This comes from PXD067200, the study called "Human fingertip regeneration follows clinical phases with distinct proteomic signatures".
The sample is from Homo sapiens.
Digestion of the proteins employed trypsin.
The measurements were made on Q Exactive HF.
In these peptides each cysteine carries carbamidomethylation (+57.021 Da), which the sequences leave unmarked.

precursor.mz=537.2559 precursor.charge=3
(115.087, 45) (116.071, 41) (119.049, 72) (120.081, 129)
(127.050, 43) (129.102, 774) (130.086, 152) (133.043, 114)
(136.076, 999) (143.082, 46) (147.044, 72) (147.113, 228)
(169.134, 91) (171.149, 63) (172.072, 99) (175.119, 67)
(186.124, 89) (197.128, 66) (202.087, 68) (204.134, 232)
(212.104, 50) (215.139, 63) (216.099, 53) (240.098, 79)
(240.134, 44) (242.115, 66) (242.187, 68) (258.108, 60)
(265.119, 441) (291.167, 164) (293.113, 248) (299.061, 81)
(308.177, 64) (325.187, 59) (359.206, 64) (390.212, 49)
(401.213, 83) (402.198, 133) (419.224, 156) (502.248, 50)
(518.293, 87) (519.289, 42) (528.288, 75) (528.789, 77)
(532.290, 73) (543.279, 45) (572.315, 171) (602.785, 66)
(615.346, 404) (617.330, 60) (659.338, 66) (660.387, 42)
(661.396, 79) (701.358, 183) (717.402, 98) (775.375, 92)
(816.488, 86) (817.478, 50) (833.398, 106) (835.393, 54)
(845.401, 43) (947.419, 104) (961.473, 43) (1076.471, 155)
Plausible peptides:
#1 YEIKEGDCPVQSGK (confidence 0.99)
PTMs: only the fixed ones
Monoisotopic mass: 1608.7454 Da
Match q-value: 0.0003
Source protein: Kininogen-1 (KNG1, P01042)
Residues: 76-89
Neutral mass: 1608.746 Da
Residues the ladder does not order: Y1-E2, G6-D7
Labelled peaks:
129.102  y_1-18
130.086  y_1-17
133.043  imm C(cam)
136.076  imm Y
147.113  y_1
169.134  internal PV-28
186.124  y_2-18
197.128  internal PV
204.134  y_2
216.099  internal QS
242.187  internal IK
265.119  a_2
291.167  y_3
293.113  b_2
308.177  y_6(2+)
325.187  internal PVQ
401.213  y_4-18
402.198  y_4-17
419.224  y_4
518.293  y_5
602.785  y_11(2+)
615.346  y_6
775.375  y_7
947.419  y_9
1076.471  y_10